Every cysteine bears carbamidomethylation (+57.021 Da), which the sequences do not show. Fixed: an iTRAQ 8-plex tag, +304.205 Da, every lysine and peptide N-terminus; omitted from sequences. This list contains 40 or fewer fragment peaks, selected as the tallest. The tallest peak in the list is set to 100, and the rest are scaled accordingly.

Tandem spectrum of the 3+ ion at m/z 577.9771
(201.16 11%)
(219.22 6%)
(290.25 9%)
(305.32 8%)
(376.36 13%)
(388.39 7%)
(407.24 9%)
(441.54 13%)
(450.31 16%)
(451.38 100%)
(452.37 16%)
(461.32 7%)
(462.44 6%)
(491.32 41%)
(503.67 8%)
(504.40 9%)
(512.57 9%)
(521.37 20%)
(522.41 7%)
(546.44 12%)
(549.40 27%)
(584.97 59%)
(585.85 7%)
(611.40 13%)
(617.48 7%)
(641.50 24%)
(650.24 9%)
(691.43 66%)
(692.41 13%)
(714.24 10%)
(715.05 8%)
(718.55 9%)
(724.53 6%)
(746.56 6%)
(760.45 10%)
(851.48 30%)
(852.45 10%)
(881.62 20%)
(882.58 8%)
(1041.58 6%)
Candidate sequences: no peptide assigned
Observed mass: 1730.909 Da

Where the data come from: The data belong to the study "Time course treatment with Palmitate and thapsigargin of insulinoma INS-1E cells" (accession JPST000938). Sample from Rattus rattus. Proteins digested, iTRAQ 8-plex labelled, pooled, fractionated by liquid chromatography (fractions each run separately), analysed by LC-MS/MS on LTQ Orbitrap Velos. The digesting enzyme was trypsin. MS/MS on LTQ Orbitrap Velos, fragmentation by CID. Fragment tolerance: 0.5 m/z.